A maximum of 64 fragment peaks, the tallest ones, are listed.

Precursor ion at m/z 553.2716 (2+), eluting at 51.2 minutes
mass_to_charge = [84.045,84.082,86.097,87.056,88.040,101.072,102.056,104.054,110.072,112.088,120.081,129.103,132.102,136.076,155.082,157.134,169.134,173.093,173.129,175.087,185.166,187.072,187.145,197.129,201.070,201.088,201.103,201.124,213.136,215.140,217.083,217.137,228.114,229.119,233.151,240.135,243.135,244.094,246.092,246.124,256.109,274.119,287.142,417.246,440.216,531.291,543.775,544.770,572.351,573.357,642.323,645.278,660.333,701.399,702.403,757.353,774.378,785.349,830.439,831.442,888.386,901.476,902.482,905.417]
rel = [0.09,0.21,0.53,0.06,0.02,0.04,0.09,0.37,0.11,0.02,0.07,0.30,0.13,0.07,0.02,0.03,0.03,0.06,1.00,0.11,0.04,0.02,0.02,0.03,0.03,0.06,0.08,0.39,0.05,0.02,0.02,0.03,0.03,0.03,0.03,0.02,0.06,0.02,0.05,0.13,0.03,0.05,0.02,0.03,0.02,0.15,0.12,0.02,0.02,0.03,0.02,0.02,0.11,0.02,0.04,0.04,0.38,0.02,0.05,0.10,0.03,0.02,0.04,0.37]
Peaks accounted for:
132.102 → y1
417.246 → y3
531.291 → y4
660.333 → y5
774.378 → y6
905.417 → y7
201.124 → b2
243.135 → y2-H2O
642.323 → y5-H2O
757.353 → y6-NH3
888.386 → y7-NH3
173.129 → a2
244.094 → internal NE
246.092 → internal MN
84.045 → imm(E-H2O)
86.097 → imm(L/I)
87.056 → imm(N)
102.056 → imm(E)
104.054 → imm(M)
112.088 → imm(R-NH3)
Peptide call: SLMNENREL
Chance of being right: 0.99
Mods: none | Molecular formula: C44H76N14O17S | Monoisotopic mass: 1104.5234 Da | From protein: Coiled-coil domain-containing protein 18 (CCDC18, Q5T9S5) | Protein positions: 359-367 | Taxon: Homo sapiens | Measured neutral mass: 1104.529 Da | Residues the ladder does not order: S1-L2, R7-E8

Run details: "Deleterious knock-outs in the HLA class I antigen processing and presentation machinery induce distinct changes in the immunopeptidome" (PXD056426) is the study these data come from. Organism: Homo sapiens. Was there a digestion step? No, the peptides were measured without protease treatment. Fragmentation was carried out by HCD, with Q Exactive HF as the instrument.